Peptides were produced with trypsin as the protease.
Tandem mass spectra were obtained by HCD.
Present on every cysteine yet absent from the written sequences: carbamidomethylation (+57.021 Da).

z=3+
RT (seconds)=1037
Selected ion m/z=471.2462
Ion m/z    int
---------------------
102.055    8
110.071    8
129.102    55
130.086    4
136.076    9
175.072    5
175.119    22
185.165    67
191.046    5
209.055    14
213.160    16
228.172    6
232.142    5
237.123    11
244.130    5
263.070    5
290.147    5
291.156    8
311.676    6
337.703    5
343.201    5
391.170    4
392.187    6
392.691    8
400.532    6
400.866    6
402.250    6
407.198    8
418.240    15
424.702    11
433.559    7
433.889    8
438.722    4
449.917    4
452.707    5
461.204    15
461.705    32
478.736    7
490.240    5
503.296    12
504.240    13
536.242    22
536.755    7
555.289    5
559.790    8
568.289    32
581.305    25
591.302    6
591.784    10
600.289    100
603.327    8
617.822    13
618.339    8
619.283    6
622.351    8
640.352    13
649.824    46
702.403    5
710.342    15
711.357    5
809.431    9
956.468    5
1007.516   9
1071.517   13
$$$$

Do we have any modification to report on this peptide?
Yes. To be listed: oxidation on M5.

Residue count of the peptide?
Length: 11 residues.

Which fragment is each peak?
y9++ at 600.289 | a2 at 185.165 | y10++ at 649.824 | y9-CH4SO++ at 568.289 | y4 at 581.305 | y8++ at 536.242 | y1 at 175.119 | b2 at 213.160 | y5 at 710.342 | y3 at 418.240 | y10-CH4SO++ at 617.822 | y8-CH4SO++ at 504.240 | y9-NH3++ at 591.784 | immonium Y at 136.076 | immonium E at 102.055 | y4++ at 291.156 | internal VK at 228.172 | y9+++ isotope at 400.866 | y9+++ at 400.532 | internal KD at 244.130 | internal DM[Oxidation] at 263.070 | y2 at 290.147 | parent-CH4SO+++ at 449.917

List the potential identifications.
LVKDM[Oxidation]VEYKDR
Est. probability: 0.99